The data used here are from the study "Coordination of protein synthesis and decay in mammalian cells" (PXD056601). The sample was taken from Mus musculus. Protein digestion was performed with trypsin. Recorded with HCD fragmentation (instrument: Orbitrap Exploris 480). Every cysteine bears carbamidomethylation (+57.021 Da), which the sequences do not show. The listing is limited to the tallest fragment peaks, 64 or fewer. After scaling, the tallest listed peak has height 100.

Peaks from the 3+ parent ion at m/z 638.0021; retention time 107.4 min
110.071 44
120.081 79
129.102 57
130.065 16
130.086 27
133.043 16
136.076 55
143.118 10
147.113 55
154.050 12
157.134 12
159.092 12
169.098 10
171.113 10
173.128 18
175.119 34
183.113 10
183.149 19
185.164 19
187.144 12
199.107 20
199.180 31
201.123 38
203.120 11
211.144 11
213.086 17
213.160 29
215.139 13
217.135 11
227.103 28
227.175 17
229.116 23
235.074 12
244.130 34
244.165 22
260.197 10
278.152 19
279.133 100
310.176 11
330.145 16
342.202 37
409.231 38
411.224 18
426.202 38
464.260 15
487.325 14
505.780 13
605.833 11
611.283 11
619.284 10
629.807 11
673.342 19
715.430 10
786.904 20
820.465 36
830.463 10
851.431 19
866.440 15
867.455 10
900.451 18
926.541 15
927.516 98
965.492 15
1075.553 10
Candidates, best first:
1) LPELNPAERDDLASIMK | fairly confident, 90%
Modifications: none | Molecular formula: C82H138N22O28S | Calculated monoisotopic mass: 1910.9772 Da | Share of listed intensity explained: 16% | Backbone bonds with an ion: 5 of 16 | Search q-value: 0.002 | Residues whose order the peaks leave open: L1-P2, L4-N5, P6-I15
Interpreted peaks: 129.102 = y1-H2O; 130.086 = y1-NH3; 147.113 = y1; 183.149 = a2; 211.144 = b2; 278.152 = y2; 673.342 = y12++; 786.904 = y14++; 851.431 = y15++